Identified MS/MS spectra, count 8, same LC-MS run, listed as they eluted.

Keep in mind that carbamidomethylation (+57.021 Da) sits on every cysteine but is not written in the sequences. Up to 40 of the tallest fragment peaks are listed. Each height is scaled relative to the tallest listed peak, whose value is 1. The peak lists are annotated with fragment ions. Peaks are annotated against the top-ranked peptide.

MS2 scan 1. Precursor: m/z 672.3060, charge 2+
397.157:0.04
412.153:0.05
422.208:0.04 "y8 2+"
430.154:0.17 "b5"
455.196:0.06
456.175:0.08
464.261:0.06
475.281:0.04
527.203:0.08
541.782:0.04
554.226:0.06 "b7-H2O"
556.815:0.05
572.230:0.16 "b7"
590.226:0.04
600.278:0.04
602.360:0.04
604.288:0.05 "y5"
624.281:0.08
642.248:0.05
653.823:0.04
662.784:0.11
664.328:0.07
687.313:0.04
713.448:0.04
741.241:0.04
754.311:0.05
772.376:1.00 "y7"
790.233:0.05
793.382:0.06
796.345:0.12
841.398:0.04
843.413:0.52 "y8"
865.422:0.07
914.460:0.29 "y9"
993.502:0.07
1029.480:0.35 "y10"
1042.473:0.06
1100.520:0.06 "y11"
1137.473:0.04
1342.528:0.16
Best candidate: DGAADAAPAQAEEK (prob. 0.90)
Molecular formula: C54H86N16O24
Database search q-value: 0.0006
Measured neutral mass: 1342.597 Da

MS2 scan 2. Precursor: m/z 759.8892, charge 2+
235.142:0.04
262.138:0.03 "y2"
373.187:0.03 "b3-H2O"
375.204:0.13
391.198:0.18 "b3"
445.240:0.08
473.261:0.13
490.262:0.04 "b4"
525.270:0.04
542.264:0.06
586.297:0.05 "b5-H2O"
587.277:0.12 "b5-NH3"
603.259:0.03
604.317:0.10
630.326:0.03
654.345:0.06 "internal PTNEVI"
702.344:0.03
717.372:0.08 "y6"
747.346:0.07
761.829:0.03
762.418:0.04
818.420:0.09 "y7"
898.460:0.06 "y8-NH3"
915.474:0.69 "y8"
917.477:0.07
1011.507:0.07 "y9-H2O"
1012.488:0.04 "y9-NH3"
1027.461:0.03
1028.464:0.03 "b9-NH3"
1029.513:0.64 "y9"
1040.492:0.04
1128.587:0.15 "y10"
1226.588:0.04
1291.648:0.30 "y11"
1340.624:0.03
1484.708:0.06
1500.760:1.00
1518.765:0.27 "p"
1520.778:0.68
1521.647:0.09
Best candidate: QVYVNPTNEVIDK (prob. 0.99)
Molecular formula: C67H107N17O23
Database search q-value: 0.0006
Measured neutral mass: 1517.764 Da

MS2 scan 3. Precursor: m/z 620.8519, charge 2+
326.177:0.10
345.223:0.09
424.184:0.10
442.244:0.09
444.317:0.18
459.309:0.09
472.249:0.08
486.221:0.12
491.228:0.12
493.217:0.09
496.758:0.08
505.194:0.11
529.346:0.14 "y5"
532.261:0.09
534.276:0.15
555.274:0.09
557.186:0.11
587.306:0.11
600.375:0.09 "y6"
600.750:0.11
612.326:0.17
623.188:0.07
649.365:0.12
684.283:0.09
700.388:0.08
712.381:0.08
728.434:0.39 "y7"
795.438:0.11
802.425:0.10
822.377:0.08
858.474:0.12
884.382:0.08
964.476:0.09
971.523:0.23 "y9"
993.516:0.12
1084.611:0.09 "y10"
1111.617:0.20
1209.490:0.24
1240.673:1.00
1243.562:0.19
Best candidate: GVINEQAAVLAR (prob. 0.90)
Molecular formula: C53H93N17O17
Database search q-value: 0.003
Measured neutral mass: 1239.689 Da

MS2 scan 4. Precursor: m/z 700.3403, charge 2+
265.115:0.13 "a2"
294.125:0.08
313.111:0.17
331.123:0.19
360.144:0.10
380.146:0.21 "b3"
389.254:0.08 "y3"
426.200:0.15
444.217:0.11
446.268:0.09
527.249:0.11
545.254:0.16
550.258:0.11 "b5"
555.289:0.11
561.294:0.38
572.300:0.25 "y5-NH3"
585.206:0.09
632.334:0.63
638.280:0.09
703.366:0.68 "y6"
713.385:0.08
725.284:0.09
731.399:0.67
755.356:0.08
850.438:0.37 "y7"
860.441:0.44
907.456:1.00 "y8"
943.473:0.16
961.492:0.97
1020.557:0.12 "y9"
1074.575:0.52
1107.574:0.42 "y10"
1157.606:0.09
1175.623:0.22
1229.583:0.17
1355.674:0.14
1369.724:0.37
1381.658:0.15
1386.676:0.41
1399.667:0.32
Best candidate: YESLGFNEATIR (prob. 0.99)
Molecular formula: C62H94N16O21
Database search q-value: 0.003
Measured neutral mass: 1398.666 Da

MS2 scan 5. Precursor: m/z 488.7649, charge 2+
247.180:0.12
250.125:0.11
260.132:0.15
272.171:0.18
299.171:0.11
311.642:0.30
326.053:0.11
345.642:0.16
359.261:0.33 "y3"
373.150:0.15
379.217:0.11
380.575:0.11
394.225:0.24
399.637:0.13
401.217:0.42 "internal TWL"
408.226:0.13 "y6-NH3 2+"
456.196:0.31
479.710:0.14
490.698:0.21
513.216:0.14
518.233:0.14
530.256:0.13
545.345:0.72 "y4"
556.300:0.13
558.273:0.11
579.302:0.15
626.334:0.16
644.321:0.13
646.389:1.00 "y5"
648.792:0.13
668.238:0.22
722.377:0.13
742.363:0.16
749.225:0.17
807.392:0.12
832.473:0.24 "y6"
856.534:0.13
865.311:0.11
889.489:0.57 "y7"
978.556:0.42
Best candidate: SGWTWLVK (prob. 0.99)
Molecular formula: C48H69N11O11
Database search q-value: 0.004
Measured neutral mass: 975.515 Da

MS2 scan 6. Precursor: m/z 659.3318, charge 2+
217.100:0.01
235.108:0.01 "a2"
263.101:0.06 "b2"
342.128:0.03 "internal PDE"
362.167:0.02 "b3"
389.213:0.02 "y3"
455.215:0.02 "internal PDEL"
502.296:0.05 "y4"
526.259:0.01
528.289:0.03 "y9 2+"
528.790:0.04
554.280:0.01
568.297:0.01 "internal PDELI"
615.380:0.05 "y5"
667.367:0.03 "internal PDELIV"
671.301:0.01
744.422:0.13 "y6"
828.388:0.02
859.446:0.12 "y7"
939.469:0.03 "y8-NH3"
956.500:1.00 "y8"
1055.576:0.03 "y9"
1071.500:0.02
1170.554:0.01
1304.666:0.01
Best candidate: FDVPDELIVDR (prob. 0.99)
Molecular formula: C59H92N14O20
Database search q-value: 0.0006
Measured neutral mass: 1316.649 Da

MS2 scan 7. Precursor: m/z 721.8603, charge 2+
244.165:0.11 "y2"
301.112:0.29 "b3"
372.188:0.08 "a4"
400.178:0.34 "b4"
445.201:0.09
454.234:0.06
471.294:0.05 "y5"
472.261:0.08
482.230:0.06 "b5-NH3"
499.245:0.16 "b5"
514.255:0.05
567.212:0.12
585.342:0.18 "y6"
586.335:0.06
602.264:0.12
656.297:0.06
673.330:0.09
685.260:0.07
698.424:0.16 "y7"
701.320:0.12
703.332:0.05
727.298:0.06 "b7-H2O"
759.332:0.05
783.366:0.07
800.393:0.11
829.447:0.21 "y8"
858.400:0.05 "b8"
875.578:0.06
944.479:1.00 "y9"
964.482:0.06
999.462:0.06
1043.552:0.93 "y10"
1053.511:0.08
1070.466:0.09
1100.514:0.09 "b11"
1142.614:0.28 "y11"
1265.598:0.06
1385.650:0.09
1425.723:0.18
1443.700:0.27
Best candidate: N(deam)GQVVDMLNGAVPK (prob. 0.90); NGQ(deam)VVDMLNGAVPK (prob. 0.05)
Molecular formula: C61H103N17O21S
Measured neutral mass: 1441.706 Da

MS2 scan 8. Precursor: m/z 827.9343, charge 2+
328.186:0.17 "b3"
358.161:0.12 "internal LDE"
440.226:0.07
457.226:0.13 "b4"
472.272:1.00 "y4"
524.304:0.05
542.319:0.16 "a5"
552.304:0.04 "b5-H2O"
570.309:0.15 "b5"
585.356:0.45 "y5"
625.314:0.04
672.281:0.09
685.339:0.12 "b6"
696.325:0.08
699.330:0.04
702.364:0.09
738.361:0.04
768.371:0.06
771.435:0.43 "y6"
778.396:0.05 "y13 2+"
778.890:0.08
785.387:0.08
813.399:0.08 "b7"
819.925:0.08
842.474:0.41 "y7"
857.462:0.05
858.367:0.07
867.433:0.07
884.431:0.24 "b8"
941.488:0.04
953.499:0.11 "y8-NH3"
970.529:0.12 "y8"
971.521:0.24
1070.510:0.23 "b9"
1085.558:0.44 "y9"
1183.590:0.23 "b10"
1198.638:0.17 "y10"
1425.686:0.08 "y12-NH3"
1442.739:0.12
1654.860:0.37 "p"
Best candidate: VLDELDQAWLPVEK (prob. 0.99)
Molecular formula: C76H119N17O24
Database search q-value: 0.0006
Measured neutral mass: 1653.854 Da

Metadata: The protease here was trypsin. Recorded on timsTOF Pro.